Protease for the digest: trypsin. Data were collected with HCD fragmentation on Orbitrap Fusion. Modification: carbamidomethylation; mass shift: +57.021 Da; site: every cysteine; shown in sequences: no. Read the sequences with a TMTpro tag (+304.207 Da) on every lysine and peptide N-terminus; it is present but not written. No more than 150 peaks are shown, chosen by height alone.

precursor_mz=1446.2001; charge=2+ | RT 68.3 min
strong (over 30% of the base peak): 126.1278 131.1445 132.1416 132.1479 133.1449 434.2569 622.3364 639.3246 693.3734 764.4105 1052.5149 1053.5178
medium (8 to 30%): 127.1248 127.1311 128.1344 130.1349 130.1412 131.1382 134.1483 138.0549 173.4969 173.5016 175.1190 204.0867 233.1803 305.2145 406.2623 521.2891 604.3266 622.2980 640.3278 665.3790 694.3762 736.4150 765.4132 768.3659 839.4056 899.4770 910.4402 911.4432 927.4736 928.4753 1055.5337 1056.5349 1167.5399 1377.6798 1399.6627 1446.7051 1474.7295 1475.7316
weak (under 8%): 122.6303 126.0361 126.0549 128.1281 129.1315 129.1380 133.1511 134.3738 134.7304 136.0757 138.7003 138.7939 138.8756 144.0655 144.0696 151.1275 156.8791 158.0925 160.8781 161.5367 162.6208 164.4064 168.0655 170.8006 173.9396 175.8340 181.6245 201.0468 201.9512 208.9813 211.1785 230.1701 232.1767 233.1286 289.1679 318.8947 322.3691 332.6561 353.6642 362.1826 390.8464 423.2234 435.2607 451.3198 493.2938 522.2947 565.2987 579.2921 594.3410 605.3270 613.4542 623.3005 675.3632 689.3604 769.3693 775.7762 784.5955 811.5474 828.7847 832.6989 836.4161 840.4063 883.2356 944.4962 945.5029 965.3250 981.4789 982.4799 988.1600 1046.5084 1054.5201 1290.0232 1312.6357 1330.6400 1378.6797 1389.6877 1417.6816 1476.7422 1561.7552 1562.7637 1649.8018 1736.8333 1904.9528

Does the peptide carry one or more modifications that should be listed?
Modifications to report: none.

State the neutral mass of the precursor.
The value is 2890.386 Da, the product of (m/z − 1.00728) and 2.

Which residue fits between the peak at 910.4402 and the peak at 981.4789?
The difference is 71.0387, which corresponds to alanine (A), residue mass 71.0371.

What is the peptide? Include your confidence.
- ESTAAYQTSSSPPIDAAAAEPYGFR | secure

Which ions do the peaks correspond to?
132.1416 reporter | 131.1445 reporter | 133.1449 reporter | 639.3246 y5+ | 132.1479 reporter | 126.1278 reporter | 764.4105 b5+ | 693.3734 b4+ | 1052.5149 y10+ | 434.2569 b1+ | 1053.5178 y10+ isotope | 622.3364 b3+ | 927.4736 b6+ | 1475.7316 y14+ isotope | 640.3278 y5+ isotope | 521.2891 b2+ | 1474.7295 y14+ | 127.1311 reporter | 1055.5337 b7+ | 765.4132 b5+ isotope | 622.2980 y5-NH3+ | 130.1412 reporter | 131.1382 reporter | 694.3762 b4+ isotope | 175.1190 y1+ | 1056.5349 b7+ isotope | 928.4753 b6+ isotope | 1399.6627 b11-H2O+ | 665.3790 a4+ | 305.2145 intact tag | 736.4150 a5+ | 406.2623 a1+ | 128.1344 reporter | 910.4402 y8+ | 130.1349 reporter | 899.4770 a6+ | 768.3659 y6+ | 604.3266 b3-H2O+ | 127.1248 reporter | 1377.6798 y13+ | 1167.5399 y11+ | 911.4432 y8+ isotope | 839.4056 y7+ | 134.1483 reporter | 981.4789 y9+ | 129.1380 reporter | 675.3632 b4-H2O+ | 128.1281 reporter | 565.2987 internal PPIDAA | 133.1511 reporter | 1378.6797 y13+ isotope | 1476.7422 y14+ 2nd isotope | 493.2938 a2+ | 594.3410 a3+ | 423.2234 internal PPID | 1562.7637 y15+ isotope | 435.2607 b1+ isotope | 982.4799 y9+ isotope | 1330.6400 b10+ | 1417.6816 b11+ | 623.3005 y5-NH3+ isotope | 1561.7552 y15+ | 840.4063 y7+ isotope | 522.2947 b2+ isotope | 1389.6877 a11+ | 1312.6357 b10-H2O+ | 769.3693 y6+ isotope | 1054.5201 y10+ 2nd isotope | 129.1315 reporter | 362.1826 y3-NH3+ | 605.3270 b3-H2O+ isotope | 158.0925 y1-NH3+ | 136.0757 Imm-Y

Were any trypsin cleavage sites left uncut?
Missed sites: 0.

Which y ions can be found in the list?
y1, y5, y6, y7, y8, y9, y10, y11, y13, y14 and y15.